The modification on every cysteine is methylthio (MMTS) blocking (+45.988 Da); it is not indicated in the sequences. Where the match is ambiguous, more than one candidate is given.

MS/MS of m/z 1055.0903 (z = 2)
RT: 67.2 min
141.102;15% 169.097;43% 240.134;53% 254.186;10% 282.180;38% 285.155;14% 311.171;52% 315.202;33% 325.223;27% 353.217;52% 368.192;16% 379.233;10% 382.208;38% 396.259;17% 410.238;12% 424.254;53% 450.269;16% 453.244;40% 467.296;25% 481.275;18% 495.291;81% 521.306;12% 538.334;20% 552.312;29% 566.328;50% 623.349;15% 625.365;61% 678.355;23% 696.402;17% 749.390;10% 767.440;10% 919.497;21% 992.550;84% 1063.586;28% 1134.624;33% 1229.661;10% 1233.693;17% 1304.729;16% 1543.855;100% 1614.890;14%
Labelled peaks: 315.202: y3+ +PAK, 625.365: y7+, 696.402: y8+ +A, 767.440: y9+ +A, 992.550: y11+ +PQ, 1063.586: y12+ +A, 1134.624: y13+ +A, 1233.693: y14+ +V, 1304.729: y15+ +A, 1543.855: y18+ +PAA, 1614.890: y19+ +A, 169.097: b2+ +AP, 240.134: b3+ +A, 353.217: b4+ +I, 424.254: b5+ +A, 495.291: b6+ +A, 566.328: b7+ +A, 141.102: a2+, 325.223: a4+, 396.259: a5+, 467.296: a6+, 538.334: a7+, 282.180: int PAI, 311.171: int AAAP, 368.192: int AAPQ, 410.238: int PAAAV, 481.275: int PAAAVA
Peptide call: APAIAAAPAAAVAAPQAAPAAAPAK (almost certain, 99%)
Chemical formula: C95H157N27O27 | Calculated mass: 2108.1742 Da | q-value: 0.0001 | Residues whose order the peaks leave open: A1-P2, P8-A10, P15-Q16, P19-A22, P23-K25

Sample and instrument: This sample is of Marchantia polymorpha origin. Peptides were produced with trypsin as the protease. The instrument in this experiment was Orbitrap Exploris 480; ions were fragmented by HCD.